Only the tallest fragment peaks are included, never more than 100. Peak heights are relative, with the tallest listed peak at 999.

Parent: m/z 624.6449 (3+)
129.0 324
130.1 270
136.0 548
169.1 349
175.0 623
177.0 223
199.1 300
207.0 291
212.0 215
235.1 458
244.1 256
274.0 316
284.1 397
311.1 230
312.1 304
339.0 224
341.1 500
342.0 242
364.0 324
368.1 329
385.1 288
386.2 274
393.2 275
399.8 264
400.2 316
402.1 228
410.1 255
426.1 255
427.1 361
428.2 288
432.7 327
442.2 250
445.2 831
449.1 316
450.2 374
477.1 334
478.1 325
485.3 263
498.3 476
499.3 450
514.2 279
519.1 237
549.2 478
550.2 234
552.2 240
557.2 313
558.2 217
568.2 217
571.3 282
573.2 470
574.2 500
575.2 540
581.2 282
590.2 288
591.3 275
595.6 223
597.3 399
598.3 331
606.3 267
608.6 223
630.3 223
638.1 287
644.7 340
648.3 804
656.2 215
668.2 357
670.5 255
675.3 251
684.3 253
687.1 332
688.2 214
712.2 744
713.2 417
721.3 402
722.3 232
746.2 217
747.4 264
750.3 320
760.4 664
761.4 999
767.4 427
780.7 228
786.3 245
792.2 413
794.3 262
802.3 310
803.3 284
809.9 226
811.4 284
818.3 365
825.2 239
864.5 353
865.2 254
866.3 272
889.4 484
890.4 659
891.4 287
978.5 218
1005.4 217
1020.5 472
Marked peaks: 175.0 is y_1 | 274.0 is y_2 | 402.1 is y_3 | 549.2 is y_4 | 712.2 is y_5 | 811.4 is y_6 | 235.1 is b_2 | 477.1 is b_4 | 574.2 is b_5 | 675.3 is b_6 | 385.1 is y_3-NH3 | 794.3 is y_6-NH3 | 207.0 is a_2 | 136.0 is Imm-Y | 550.2 is y_4 13C | 713.2 is y_5 13C
Plausible peptides: {"YAEIPTISDAVYM(ox)QVR": "99%"}
Elemental formula: C83H130N20O27S; Matched intensity: 18%; Backbone bonds with an ion: 10 of 15; Protein: Tic20 family protein (Tery_3886, Q10XV1); Protein positions: 142-157; Organism: Trichodesmium erythraeum; Residues whose order the peaks leave open: Y1-A2, E3-I4, I7-A10

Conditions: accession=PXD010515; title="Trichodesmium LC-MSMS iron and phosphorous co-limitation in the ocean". The sample material stems from Trichodesmium erythraeum IMS101. Experimental condition: strain: IMS101. Cleavage enzyme: trypsin. Data acquired on Orbitrap Fusion. Fragment m/z values are accurate only to about 0.5.